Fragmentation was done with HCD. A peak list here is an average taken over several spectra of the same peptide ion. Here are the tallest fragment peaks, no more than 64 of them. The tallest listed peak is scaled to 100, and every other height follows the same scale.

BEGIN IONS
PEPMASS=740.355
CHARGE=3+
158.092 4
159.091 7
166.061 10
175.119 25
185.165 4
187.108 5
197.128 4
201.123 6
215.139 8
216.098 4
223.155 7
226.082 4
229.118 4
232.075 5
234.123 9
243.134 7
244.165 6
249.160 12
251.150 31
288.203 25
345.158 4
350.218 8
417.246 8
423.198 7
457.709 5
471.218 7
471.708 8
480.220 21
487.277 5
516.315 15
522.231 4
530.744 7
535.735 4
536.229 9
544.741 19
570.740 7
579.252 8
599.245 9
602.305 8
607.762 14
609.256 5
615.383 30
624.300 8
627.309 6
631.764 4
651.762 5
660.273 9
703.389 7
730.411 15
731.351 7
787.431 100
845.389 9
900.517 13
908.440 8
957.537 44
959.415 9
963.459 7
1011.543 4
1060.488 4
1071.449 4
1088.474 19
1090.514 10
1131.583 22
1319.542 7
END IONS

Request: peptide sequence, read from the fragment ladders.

The precursor is at m/z 740.355, its charge is 3+, and its neutral mass is 2218.043 Da.

y series | from C-terminus | start H2O + H+ (19.018):
y1 175.119: +156.101 = R
y2 288.203: +113.084 = L/I
y3 417.246: +129.043 = E
y4 516.315: +99.069 = V
y5 615.383: +99.068 = V
y6 730.411: +115.028 = D
y7 787.431: +57.020 = G
y8 900.517: +113.086 = L/I
y9 957.537: +57.020 = G
y(n) 1131.583: +174.046 = a gap, perhaps A + C, or S + S
From the end of the y ladder to the whole peptide (MH+): 1087.47 = residues left unassigned

b ladder as read from the N-terminus, with a proton (1.007) as the base:
b2 251.150: +250.143 = a gap, perhaps H + L/I
b3 350.218: +99.068 = V
b4 487.277: +137.059 = H
b5 602.305: +115.028 = D
b6 731.351: +129.046 = E
b7 845.389: +114.038 = N
b9 1088.474: +243.085 = a gap, perhaps D + Q, or E + N, or G + W
b11 1319.542: +231.068 = a gap, perhaps C + Q

Result: <gap 250.143>VHDEN<gap 243.085><gap 174.046>GLGDVVELR, incomplete where a mass is shown. L is written for L/I.

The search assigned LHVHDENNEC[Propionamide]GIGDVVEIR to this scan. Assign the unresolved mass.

250.143 Da is LH, whose residues add up to 250.143.
243.085 Da is NE, whose residues add up to 243.086.
174.046 Da is C[Propionamide], whose residues add up to 174.046.
Its calculated mass is 2218.044 Da, and the precursor gives 2218.043.

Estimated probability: 99%
Identified fragments: 175.12: y1, 288.20: y2, 417.25: y3, 516.32: y4, 615.38: y5, 730.41: y6, 787.43: y7, 900.52: y8, 957.54: y9, 1131.58: y10, 251.15: b2, 350.22: b3, 487.28: b4, 602.31: b5, 731.35: b6, 845.39: b7, 423.20: b7++, 480.22: b8++, 1088.47: b9, 544.74: b9++, 631.76: b10++, 1319.54: b11, 660.27: b11++, 158.09: y1-NH3, 471.22: b8-H2O++, 471.71: b8-NH3++, 1071.45: b9-NH3, 535.74: b9-H2O++, 536.23: b9-NH3++, 651.76: b11-NH3++, 223.16: a2, 1060.49: a9, 201.12: internal VE-CO, 215.14: internal EI-CO, 229.12: internal VE, 232.08: internal C[Propionamide]G, 243.13: internal EI, 345.16: internal C[Propionamide]GI